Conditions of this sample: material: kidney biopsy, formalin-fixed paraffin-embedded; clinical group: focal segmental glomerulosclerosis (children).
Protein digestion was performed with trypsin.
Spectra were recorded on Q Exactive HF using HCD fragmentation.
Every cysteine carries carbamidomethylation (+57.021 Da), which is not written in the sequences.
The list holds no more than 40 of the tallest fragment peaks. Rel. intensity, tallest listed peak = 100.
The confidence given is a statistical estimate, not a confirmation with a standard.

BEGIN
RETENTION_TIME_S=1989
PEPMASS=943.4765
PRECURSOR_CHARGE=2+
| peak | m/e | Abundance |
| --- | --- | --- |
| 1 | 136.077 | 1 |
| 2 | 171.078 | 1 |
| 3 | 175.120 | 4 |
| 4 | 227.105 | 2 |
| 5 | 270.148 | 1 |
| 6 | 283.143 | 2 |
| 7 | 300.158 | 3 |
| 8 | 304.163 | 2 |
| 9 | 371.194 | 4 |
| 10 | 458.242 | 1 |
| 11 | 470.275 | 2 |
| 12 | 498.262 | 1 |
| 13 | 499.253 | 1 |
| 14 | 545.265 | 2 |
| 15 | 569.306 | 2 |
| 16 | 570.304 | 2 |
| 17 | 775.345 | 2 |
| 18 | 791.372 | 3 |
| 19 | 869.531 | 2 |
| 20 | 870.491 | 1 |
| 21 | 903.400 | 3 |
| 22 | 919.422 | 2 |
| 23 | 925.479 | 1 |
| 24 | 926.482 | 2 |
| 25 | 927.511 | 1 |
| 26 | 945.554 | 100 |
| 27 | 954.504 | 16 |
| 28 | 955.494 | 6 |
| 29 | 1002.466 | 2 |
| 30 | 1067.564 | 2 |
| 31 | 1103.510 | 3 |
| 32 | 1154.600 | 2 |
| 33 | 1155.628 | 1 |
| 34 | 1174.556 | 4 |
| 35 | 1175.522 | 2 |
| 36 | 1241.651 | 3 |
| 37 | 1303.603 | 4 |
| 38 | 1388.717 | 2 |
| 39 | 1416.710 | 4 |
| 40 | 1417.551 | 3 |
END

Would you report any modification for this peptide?
No.

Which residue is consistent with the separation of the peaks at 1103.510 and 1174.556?
A gap of 71.046 fits alanine (A), residue mass 71.037.

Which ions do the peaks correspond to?
175.12 = y1 +R | 304.16 = y2 +E | 775.35 = y6 | 903.40 = y7 +Q | 1002.47 = y8 +V | 1103.51 = y9 +T | 1174.56 = y10 +A | 1303.60 = y11 +E | 300.16 = b3 +GEI | 371.19 = b4 +A

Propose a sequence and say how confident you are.
GEIAVLEATVQNNQDER
Chance of being right: 99%

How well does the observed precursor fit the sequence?
m/z (calc) = 943.4661; error = +11.0 ppm.

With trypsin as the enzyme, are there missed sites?
None were missed.

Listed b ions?
b3 and b4.

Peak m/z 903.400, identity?
Ion y7 is the peak at m/z 903.400: the last 7 residues (QNNQDER), charge 1+.